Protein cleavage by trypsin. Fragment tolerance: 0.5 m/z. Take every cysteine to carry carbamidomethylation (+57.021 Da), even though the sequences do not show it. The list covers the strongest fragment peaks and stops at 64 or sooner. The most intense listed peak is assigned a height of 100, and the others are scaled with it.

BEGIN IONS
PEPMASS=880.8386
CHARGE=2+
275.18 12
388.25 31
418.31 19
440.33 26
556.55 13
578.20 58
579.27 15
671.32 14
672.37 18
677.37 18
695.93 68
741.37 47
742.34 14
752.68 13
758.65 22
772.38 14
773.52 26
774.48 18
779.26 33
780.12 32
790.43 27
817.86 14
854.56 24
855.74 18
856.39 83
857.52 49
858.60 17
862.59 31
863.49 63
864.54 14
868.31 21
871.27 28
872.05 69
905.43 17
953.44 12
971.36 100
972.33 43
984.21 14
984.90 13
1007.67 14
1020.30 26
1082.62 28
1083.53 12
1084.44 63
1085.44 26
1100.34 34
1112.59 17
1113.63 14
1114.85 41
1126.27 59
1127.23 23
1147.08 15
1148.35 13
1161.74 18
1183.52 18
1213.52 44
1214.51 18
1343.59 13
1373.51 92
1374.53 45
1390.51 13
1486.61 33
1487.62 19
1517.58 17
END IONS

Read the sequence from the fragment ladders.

Neutral precursor mass: 1759.663 Da, from m/z 880.8386 at charge 2+.

The y-ion series, read from the C-terminus, with a start of 19.018 (water plus a proton):
y 418.31: +399.29 = a gap that this step does not resolve
y 578.20: +159.89 = C(+57.02)
y 741.37: +163.17 = Y
y 856.39: +115.02 = D
y 971.36: +114.97 = D
y 1084.44: +113.08 = L/I
y 1213.52: +129.08 = E
y 1373.51: +159.99 = C(+57.02)
y 1486.61: +113.10 = L/I
Remainder from the last y ion to MH+: 274.06 = possibly C(+57.02) + N, or H + H

Reading from the N-terminal end, the b series starts at a proton (1.007):
b2 275.18: +274.17 = possibly C(+57.02) + N, or H + H
b3 388.25: +113.07 = L/I
b5 677.37: +289.12 = possibly C(+57.02) + E
b6 790.43: +113.06 = L/I
b7 905.43: +115.00 = D
b8 1020.30: +114.87 = D
b9 1183.52: +163.22 = Y
b10 1343.59: +160.07 = C(+57.02)
Interval from the last b ion to the full peptide (MH+ less H2O): 399.07 = a gap that this step does not resolve

Sequence with mass gaps: [gap 274.17]LCELDDYC[gap 399.29]. I and L are not distinguished.

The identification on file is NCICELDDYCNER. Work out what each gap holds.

NC(+57.02) weighs 274.074, for the gap of 274.17.
NER weighs 399.187, for the gap of 399.29.
Whole peptide: calculated 1759.660 Da, measured 1759.663.

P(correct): 0.99
Fragment annotation:
971.36: y7
1373.51: y10
856.39: y6
872.05: p-H2O++
1084.44: y8
578.20: y4
857.52: y6 isotope
741.37: y5
1374.53: y10 isotope
1213.52: y9
972.33: y7 isotope
1486.61: y11
388.25: b3
790.43: b6
1085.44: y8 isotope
1020.30: b8
1487.62: y11 isotope
418.31: y3
677.37: b5
1183.52: b9
1214.51: y9 isotope
905.43: b7
579.27: y4 isotope
772.38: b6-H2O
742.34: y5 isotope
1343.59: b10
953.44: y7-H2O
275.18: b2